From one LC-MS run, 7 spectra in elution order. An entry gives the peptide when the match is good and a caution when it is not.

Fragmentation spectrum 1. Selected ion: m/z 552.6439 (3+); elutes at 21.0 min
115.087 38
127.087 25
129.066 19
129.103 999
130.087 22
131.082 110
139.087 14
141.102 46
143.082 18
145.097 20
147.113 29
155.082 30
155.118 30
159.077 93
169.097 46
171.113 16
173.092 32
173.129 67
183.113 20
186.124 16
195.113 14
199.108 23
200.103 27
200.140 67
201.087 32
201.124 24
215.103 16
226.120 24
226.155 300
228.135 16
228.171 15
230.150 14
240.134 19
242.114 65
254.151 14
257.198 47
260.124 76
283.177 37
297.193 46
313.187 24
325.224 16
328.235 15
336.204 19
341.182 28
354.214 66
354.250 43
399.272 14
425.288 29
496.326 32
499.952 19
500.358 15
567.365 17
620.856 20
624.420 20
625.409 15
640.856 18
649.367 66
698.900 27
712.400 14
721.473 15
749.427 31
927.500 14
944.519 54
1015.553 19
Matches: {"SATVGPKAPSGGKKATQA": "strong, 90%"}
Explained peaks: 944.52 y10, 1015.55 y11, 620.86 y13^2+, 649.37 y14^2+, 698.90 y15^2+, 749.43 y16^2+, 499.95 y16^3+, 159.08 b2, 260.12 b3, 712.40 b8, 200.10 y2-H2O, 201.09 y2-NH3, 927.50 y10-NH3, 640.86 y14-NH3^2+, 242.11 b3-H2O, 341.18 b4-H2O, 131.08 a2, 254.15 int(VGP), 283.18 int(GPK), 297.19 int(PKA), 328.24 int(KKA), 354.21 int(GPKA)

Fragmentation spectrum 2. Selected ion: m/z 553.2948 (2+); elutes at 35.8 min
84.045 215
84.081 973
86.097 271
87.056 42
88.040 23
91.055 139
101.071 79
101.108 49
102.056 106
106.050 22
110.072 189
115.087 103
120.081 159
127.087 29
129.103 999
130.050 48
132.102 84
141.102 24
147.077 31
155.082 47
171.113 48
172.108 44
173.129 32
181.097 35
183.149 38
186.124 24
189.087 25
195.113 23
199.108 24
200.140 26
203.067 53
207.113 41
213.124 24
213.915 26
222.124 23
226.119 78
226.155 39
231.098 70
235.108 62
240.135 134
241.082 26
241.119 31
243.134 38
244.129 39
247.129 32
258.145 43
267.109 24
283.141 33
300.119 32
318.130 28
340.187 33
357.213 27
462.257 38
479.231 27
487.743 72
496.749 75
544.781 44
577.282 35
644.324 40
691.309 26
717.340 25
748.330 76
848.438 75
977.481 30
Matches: {"KESALDKSDL": "very strong, 99%"}
Explained peaks: 132.10 y1, 247.13 y2, 462.26 y4, 577.28 y5, 848.44 y8, 977.48 y9, 258.15 b2, 644.32 b6, 487.74 b9^2+, 240.14 b2-H2O, 241.12 b2-NH3, 479.23 b9-NH3^2+, 101.11 a1, 544.78 precursor-NH3^2+, 84.05 imm(E-H2O), 84.08 imm(K-NH3), 86.10 imm(L/I), 88.04 imm(D), 102.06 imm(E)

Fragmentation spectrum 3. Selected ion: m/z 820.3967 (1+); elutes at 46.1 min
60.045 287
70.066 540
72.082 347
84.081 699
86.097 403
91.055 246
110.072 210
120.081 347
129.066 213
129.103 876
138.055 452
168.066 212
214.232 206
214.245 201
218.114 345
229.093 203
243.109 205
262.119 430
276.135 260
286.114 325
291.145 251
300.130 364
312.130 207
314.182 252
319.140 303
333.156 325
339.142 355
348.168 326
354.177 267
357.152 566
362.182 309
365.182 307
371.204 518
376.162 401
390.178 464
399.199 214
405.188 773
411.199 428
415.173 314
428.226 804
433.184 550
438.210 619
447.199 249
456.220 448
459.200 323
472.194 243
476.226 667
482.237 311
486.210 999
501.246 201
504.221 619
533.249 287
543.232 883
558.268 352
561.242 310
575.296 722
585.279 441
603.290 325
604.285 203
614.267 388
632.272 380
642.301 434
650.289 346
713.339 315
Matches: {"VAGGGGGFGAA": "moderate, 70%", "FNGAGGGIGA": "very weak, 20%", "FNNAGVGAA": "very weak, 5%"}
The evidence is split between these peptides.
Explained peaks under the best match: 218.11 y3, 365.18 y4, 650.29 y9, 399.20 b6, 456.22 b7, 603.29 b8, 438.21 b7-H2O, 585.28 b8-H2O, 642.30 b9-H2O, 713.34 b10-H2O, 371.20 a6, 428.23 a7, 575.30 a8, 72.08 imm(V), 120.08 imm(F)

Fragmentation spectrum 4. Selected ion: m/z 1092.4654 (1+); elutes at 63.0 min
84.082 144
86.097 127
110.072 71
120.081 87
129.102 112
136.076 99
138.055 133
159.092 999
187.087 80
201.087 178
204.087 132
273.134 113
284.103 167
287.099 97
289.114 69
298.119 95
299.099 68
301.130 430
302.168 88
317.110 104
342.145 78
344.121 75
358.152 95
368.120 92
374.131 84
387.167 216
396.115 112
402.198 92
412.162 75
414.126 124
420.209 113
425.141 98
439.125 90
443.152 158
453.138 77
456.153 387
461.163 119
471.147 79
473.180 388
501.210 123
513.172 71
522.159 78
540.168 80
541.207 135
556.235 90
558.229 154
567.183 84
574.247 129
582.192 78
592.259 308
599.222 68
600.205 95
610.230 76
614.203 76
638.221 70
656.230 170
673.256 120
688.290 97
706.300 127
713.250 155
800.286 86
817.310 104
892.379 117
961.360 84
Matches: {"AEWNGDGSGSL": "very strong, 99%"}
Explained peaks: 420.21 y5, 592.26 y7, 706.30 y8, 892.38 y9, 201.09 b2, 387.17 b3, 501.21 b4, 558.23 b5, 673.26 b6, 817.31 b8, 961.36 b10, 402.20 y5-H2O, 574.25 y7-H2O, 688.29 y8-H2O, 541.21 b5-NH3, 656.23 b6-NH3, 713.25 b7-NH3, 800.29 b8-NH3, 273.13 int(WN-CO), 287.10 int(NGD), 289.11 int(GSGS), 301.13 int(WN), 317.11 int(GDGS), 344.12 int(NGDG), 358.15 int(WNG), 473.18 int(WNGD), 86.10 imm(L/I), 159.09 imm(W)

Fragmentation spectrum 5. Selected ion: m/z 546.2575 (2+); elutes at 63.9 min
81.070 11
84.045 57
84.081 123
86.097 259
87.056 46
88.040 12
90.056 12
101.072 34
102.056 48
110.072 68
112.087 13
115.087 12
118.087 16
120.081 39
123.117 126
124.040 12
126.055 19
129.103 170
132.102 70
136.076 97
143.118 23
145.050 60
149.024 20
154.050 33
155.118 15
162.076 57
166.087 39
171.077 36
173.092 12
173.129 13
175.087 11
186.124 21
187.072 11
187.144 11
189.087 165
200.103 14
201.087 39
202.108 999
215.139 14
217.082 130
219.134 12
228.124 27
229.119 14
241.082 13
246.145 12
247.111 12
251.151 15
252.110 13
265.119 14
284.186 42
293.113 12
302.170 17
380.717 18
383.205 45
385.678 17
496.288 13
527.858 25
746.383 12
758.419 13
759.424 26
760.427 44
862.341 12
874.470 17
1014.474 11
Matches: {"SEESYLHNL": "very strong, 99%"}
Explained peaks: 132.10 y1, 246.15 y2, 383.21 y3, 496.29 y4, 746.38 y6, 217.08 b2, 229.12 y2-NH3, 189.09 a2, 84.05 imm(E-H2O), 86.10 imm(L/I), 87.06 imm(N), 102.06 imm(E), 110.07 imm(H), 136.08 imm(Y)

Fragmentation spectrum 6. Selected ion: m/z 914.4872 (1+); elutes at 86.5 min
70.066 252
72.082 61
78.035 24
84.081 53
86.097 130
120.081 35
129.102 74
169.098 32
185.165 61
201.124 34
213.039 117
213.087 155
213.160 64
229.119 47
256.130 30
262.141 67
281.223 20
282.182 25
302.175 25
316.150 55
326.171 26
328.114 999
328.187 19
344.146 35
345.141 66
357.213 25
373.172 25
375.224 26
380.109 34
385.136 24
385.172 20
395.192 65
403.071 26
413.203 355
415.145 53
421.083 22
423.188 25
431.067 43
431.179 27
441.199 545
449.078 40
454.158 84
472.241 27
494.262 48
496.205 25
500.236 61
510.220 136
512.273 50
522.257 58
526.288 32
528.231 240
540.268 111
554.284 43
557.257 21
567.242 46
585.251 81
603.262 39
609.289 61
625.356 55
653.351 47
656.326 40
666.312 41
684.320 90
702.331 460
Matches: {"VLPDDLSGV": "strong, 90%"}
Explained peaks: 262.14 y3, 375.22 y4, 702.33 y7, 213.16 b2, 540.27 b5, 653.35 b6, 357.21 y4-H2O, 472.24 y5-H2O, 684.32 y7-H2O, 522.26 b5-H2O, 185.17 a2, 512.27 a5, 625.36 a6, 316.15 int(DLS), 326.17 int(LPD), 328.11 int(PDD), 344.15 int(DDL), 373.17 int(DLSG), 431.18 int(DDLS), 441.20 int(LPDD), 528.23 int(PDDLS), 585.25 int(PDDLSG), 70.07 imm(P), 72.08 imm(V), 86.10 imm(L/I)

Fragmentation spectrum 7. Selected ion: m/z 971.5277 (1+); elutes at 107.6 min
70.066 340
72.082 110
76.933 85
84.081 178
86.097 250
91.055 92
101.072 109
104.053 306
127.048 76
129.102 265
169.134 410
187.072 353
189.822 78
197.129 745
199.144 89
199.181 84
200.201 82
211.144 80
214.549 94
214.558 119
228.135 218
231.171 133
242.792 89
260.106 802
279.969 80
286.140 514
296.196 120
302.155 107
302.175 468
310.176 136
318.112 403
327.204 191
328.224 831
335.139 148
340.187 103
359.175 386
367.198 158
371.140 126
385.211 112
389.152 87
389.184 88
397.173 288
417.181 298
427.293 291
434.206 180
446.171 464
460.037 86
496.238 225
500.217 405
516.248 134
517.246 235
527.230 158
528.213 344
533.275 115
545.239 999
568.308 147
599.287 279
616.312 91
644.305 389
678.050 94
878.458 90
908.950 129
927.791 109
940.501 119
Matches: {"GEMQVVPVL": "very strong, 99%"}
Explained peaks: 231.17 y2, 328.22 y3, 427.29 y4, 187.07 b2, 318.11 b3, 446.17 b4, 545.24 b5, 644.31 b6, 527.23 b5-H2O, 528.21 b5-NH3, 517.25 a5, 616.31 a6, 296.20 int(VVP), 327.20 int(QVV), 359.18 int(MQV), 371.14 int(EMQ-H2O), 389.15 int(EMQ), 70.07 imm(P), 72.08 imm(V), 86.10 imm(L/I), 101.07 imm(Q), 104.05 imm(M)

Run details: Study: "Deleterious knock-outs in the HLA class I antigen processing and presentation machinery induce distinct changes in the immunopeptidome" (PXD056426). Origin (species): Homo sapiens. The study examines how knocking out single genes of the HLA class I antigen processing and presentation machinery (B2M, TAP1, TAP2, TAPBP, IRF2, PDIA3, ERAP1, GANAB, SPPL3, CANX, CALR) in isogenic HAP1 cells changes the presented immunopeptidome compared with wild type cells. Three biological replicates per clone were immunoprecipitated for HLA-I peptides and measured by DDA and DIA, alongside shotgun proteomics. The sample: strain: HAP1; material: cultured cells; extract: HLA class I immunopeptides (W6/32 immunoprecipitation). The workflow contained no protease digestion step. Recorded with HCD fragmentation (instrument: Q Exactive HF).